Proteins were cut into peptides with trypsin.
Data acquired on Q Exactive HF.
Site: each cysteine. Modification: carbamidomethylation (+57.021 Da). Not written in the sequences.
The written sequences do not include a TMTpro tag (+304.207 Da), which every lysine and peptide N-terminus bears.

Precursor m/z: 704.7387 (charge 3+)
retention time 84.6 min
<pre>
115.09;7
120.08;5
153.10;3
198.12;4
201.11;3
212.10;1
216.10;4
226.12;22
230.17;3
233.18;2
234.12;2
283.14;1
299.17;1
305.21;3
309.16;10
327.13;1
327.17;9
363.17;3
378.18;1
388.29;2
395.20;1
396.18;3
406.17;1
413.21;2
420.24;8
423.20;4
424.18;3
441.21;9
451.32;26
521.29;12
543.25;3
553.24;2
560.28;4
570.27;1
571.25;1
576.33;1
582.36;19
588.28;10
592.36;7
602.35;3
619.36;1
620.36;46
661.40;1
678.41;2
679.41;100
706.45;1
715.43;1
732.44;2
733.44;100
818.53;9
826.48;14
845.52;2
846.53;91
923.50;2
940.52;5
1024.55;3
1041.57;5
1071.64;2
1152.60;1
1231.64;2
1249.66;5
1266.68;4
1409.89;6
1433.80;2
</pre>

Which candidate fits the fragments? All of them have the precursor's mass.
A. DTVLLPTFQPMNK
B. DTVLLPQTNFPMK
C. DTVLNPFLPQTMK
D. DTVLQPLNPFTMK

B, sequence DTVLLPQTNFPMK.

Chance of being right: 0.99
Peak identities: imm(F) 120.08, internal-PQ-CO 198.12, internal-TN 216.10, internal-PQ 226.12, tag ion 305.21, internal-PQT-H2O 309.16, internal-PQT 327.17, internal-TNF 363.17, b1 420.24, internal-PQTN 441.21, y1 451.32, b2 521.29, y2 582.36, internal-PQTNF 588.28, a3 592.36, b3-H2O 602.35, b3 620.36, y3-H2O 661.40, y3 679.41, b4-H2O 715.43, b4 733.44, a5 818.53, y4 826.48, b5 846.53, y5-NH3 923.50, y5 940.52, y6-NH3 1024.55, y6 1041.57, b7 1071.64, y7-NH3 1152.60, y8-NH3 1249.66, y8 1266.68, b10 1433.80